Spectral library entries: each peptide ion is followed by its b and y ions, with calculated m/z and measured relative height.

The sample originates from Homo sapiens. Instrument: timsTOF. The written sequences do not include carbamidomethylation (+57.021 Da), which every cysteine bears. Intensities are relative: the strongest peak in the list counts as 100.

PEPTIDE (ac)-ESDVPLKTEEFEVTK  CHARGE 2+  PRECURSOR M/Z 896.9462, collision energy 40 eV
248.160 57 y2
347.229 66 y3
374.119 86 b3
473.188 57 b4
476.271 100 y4
811.420 46 b7
982.473 25 y8
1110.568 30 y9
1320.705 36 y11

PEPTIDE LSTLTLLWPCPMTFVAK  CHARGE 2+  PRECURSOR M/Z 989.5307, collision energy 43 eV
565.334 50 y5
629.387 53 b6
742.471 49 b7
793.428 100 y7
928.550 56 b8
1050.511 100 y9
1236.590 66 y10
1349.674 79 y11

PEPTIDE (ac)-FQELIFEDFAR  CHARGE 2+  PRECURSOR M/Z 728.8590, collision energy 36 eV
318.145 67 b2
447.187 100 b3
508.251 58 y4
560.271 80 b4
637.294 54 y5
673.356 37 b5
784.362 51 y6
820.424 51 b6
897.446 85 y7
1010.531 88 y8
1139.573 65 y9
1267.632 29 y10

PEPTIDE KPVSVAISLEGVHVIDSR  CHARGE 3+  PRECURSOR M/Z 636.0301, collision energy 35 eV
226.155 23 b2
262.151 23 y2
363.698 59 y6++
377.178 20 y3
412.255 16 b4
490.262 10 y4
511.324 27 b5
582.361 28 b6
589.330 36 y5
606.323 30 y11++
662.865 46 y12++
695.445 15 b7
698.383 28 y13++
726.389 100 y6
747.917 27 y14++
782.477 10 b8
791.433 40 y15++
822.970 21 b16++
825.458 21 y7
840.968 37 y16++
882.479 13 y8
1011.522 28 y9
1024.604 22 b10
1081.625 18 b11
1124.606 16 y10
1180.694 20 b12
1211.638 22 y11
1324.722 31 y12

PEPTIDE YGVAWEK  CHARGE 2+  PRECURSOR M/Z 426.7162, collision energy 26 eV
221.092 6 b2
276.155 10 y2
320.160 6 b3
391.198 5 b4
462.235 19 y3
533.272 35 y4
577.277 2 b5
632.340 22 y5
689.362 100 y6
706.320 3 b6

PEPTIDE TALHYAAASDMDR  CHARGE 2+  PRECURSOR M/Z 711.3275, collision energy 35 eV
290.146 67 y2
421.186 58 y3
423.235 40 b4
536.213 31 y4
586.298 49 b5
623.245 17 y5
657.336 40 b6
694.282 100 y6
728.373 44 b7
765.320 30 y7
799.410 16 b8
836.357 58 y8
999.420 80 y9
1001.469 33 b10
1132.509 49 b11
1136.479 13 y10
1247.536 22 b12

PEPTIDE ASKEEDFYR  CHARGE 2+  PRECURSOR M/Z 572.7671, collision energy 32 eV
338.182 44 y2
416.214 59 b4
485.251 48 y3
600.278 58 y4
729.320 56 y5
858.363 100 y6
986.458 36 y7